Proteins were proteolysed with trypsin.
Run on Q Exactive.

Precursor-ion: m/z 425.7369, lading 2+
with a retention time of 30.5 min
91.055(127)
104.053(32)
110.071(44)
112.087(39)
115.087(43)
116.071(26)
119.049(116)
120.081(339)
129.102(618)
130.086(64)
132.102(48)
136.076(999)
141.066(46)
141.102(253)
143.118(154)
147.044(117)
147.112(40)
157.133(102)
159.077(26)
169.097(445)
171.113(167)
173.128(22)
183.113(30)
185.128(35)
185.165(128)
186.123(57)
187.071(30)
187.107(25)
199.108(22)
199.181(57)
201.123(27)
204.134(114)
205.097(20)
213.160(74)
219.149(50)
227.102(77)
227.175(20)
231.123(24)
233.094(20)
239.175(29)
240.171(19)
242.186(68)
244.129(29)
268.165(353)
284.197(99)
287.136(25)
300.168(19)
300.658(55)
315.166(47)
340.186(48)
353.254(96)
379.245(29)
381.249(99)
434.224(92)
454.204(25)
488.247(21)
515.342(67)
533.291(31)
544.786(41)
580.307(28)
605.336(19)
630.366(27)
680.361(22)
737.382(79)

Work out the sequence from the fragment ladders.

With a charge of 2+, the precursor at m/z 425.7369 amounts to 849.459 Da as a neutral molecule.

y-ion series, C-terminus onward, starting at 19.018 (water plus a proton):
y1 147.112: +128.094 = K
y2 204.134: +57.022 = G
y4 434.224: +230.090 = maybe E + T, or M + V; order not shown
y5 533.291: +99.067 = V
y6 680.361: +147.070 = F
y7 737.382: +57.021 = G
From the last y ion to the whole peptide (MH+): 113.08 = L/I

Putting the steps together: LGFV<230.090>GK. This is not a full sequence. Mass does not tell L from I, so L stands for either.

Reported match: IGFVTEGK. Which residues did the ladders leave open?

230.090 = TE (calculated 230.090)
Whole peptide: calculated 849.460 Da, measured 849.459.

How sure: secure
Ions assigned: {"Imm-F": 120.081, "y1-H2O": 129.102, "y1-NH3": 130.086, "a2": 143.118, "y1": 147.112, "b2": 171.113, "y2-H2O": 186.123, "y2-NH3": 187.107, "y2": 204.134, "b3-H2O": 300.168, "y3-H2O": 315.166, "y4": 434.224, "y5": 533.291, "y6": 680.361, "y7": 737.382}